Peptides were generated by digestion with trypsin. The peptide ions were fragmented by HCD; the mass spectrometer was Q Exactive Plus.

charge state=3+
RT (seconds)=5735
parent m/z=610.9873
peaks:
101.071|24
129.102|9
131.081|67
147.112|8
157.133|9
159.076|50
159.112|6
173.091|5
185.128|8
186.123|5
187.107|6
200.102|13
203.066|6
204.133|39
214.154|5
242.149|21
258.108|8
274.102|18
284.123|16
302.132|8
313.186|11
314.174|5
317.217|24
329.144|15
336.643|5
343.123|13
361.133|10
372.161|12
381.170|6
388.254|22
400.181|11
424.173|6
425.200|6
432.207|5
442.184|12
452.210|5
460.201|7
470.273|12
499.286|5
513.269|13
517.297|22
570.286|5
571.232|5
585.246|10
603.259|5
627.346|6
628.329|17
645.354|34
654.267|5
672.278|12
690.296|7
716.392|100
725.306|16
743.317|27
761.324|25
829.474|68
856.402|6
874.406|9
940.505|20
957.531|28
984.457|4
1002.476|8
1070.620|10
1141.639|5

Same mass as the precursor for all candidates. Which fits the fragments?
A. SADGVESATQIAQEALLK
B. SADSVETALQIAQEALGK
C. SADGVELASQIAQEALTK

Option B. Matched b and y ions stand at 3 for A, 20 for B and 3 for C.

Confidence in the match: high, 99%
Annotation:
| m/z | ion |
|---|---|
| 147.112 | y1 |
| 204.133 | y2 |
| 317.217 | y3 |
| 159.112 | y3++ |
| 388.254 | y4 |
| 517.297 | y5 |
| 645.354 | y6 |
| 716.392 | y7 |
| 829.474 | y8 |
| 957.531 | y9 |
| 1070.620 | y10 |
| 1141.639 | y11 |
| 159.076 | b2 |
| 274.102 | b3 |
| 361.133 | b4 |
| 460.201 | b5 |
| 690.296 | b7 |
| 761.324 | b8 |
| 874.406 | b9 |
| 1002.476 | b10 |
| 129.102 | y1-H2O |
| 186.123 | y2-H2O |
| 187.107 | y2-NH3 |
| 499.286 | y5-H2O |
| 627.346 | y6-H2O |
| 628.329 | y6-NH3 |
| 314.174 | y6-H2O++ |
| 940.505 | y9-NH3 |
| 343.123 | b4-H2O |
| 571.232 | b6-H2O |
| 672.278 | b7-H2O |
| 743.317 | b8-H2O |
| 856.402 | b9-H2O |
| 984.457 | b10-H2O |
| 131.081 | a2 |
| 432.207 | a5 |
| 157.133 | internal-AL-CO |
| 173.091 | internal-TA |
| 185.128 | internal-AL |
| 200.102 | internal-AQ |
| 203.066 | internal-DS |
| 214.154 | internal-LQ-CO |
| 242.149 | internal-LQ |
| 258.108 | internal-QE |
| 284.123 | internal-DSV-H2O |
| 302.132 | internal-DSV |
| 313.186 | internal-ALQ |
| 329.144 | internal-AQE |
| 400.181 | internal-AQEA |
| 101.071 | immonium Q |